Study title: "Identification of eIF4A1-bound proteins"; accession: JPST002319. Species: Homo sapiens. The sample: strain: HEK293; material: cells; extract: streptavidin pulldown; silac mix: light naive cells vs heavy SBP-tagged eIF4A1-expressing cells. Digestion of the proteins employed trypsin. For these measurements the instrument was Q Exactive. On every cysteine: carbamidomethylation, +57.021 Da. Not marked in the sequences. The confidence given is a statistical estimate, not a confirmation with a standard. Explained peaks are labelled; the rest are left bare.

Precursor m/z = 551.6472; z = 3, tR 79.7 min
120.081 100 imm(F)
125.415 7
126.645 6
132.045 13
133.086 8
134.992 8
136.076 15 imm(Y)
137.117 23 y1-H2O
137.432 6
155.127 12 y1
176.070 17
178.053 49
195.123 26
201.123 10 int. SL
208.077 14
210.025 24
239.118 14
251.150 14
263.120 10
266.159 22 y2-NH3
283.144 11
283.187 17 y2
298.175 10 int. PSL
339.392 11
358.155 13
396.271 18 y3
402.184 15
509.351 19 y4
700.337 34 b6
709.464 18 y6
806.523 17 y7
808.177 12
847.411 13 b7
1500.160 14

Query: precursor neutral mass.
The expression (m/z − 1.00728) × 3 evaluates to 1651.920 Da.

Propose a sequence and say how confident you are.
K(+8)GIDYDFPSLILQK(+8) (very strong, 99%)

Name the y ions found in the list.
y1, y2, y3, y4, y6 and y7.

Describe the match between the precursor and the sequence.
m/z calculated: 551.6458. Resulting error: +2.5 ppm.